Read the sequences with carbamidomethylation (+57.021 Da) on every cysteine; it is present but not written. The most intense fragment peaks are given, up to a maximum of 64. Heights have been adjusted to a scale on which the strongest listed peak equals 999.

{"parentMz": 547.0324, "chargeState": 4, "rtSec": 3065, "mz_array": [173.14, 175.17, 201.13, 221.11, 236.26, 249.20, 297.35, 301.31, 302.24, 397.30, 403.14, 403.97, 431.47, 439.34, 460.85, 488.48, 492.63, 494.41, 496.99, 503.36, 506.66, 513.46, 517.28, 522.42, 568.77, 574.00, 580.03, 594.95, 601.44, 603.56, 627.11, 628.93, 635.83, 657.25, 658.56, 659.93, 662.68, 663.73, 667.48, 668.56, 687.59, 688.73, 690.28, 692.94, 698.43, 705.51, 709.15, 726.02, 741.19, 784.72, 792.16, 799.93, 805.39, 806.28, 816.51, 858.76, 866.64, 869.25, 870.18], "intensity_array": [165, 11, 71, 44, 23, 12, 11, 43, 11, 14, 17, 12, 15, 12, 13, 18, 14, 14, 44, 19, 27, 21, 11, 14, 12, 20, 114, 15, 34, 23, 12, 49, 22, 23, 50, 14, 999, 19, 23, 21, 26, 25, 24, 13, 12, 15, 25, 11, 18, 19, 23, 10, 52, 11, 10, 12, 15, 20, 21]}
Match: TVTFQQFQEAM(+15.99)KELGQKR - 99%
PTMs: oxidation on M11
Calculated mass: 2184.0997 Da
Precursor error: +0.3 ppm
Share of listed intensity explained: 60%
Bond coverage: 5 of 17
Protein match: Tubulin polymerization promoting protein family member 2 (TPPP2, A0A8D0QLY7)
Neutral mass: 2184.100 Da
Order not fixed by the main ion series: T1-V2, T3-F4, Q5-F7, E9-E13, L14-R18
Peak annotations: 662.68 = y16 3+, 173.14 = a2, 580.03 = y14 3+, 201.13 = b2, 301.31 = y5 2+, 601.44 = y5, 667.48 = y11 2+, 603.56 = y10 2+

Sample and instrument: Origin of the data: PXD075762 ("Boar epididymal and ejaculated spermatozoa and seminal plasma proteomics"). Organism of origin: Sus scrofa domesticus. Sample conditions: strain: Pietrain; material: epididymal spermatozoa; health: mature fertile; fraction: gel band 16; extract: SDS extraction, SDS-PAGE in-gel tryptic digest. Enzyme used for proteolysis: trypsin. The peptide ions were fragmented by CID; the mass spectrometer was LTQ Orbitrap Velos. Fragments were measured at unit resolution, so match them within 0.5 m/z.